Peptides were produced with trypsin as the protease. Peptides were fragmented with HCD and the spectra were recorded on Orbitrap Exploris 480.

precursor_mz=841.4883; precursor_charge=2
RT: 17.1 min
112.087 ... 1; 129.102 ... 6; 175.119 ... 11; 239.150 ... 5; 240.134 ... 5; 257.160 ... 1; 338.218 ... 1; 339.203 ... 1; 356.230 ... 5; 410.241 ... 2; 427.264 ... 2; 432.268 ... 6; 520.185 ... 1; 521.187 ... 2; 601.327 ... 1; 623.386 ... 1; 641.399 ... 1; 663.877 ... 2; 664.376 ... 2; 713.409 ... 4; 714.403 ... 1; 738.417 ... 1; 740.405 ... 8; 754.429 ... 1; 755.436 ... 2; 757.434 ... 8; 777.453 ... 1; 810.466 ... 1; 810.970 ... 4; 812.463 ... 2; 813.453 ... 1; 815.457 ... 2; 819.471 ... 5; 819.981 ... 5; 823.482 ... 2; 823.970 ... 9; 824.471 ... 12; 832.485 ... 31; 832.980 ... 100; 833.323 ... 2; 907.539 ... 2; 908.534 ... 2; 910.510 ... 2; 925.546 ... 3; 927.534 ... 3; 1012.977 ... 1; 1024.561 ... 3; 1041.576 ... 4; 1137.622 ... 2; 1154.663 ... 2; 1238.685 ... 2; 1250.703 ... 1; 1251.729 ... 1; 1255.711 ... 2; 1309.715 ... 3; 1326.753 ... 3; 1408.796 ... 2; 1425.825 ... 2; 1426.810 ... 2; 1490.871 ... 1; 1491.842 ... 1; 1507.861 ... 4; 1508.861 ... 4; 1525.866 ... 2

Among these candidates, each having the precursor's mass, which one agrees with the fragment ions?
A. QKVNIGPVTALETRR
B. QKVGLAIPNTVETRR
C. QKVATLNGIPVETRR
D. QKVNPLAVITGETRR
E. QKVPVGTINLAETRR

C; QKVATLNGIPVETRR. Matches among the b and y ions: 12 for A, 12 for B, 22 for C, 12 for D and 12 for E.

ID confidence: 0.99
Labelled peaks:
832.980,precursor-17^2+
832.485,precursor-18^2+
175.119,y1
740.405,y6-17
757.434,y6
432.268,y3
356.230,b3
239.150,b2-18
240.134,b2-17
1041.576,y9
713.409,y13^2+
1508.861,b14 iso1
1507.861,b14
925.546,b9
1024.561,y9-17
1326.753,y12
1309.715,y12-17
927.534,y8
908.534,b9-17
1408.796,y13-17
1154.663,y10
1255.711,y11
910.510,y8-17
1137.622,y10-17
812.463,b8
664.376,y12^2+ iso1
427.264,b4
410.241,b4-17
663.877,y12^2+
907.539,b9-18
1238.685,y11-17
1425.825,y13
755.436,b7
339.203,b3-17
112.087,Imm-R-17
623.386,b6-18
641.399,b6
777.453,y14^2+
257.160,b2
1250.703,b12
754.429,b14^2+
738.417,b7-17
338.218,b3-18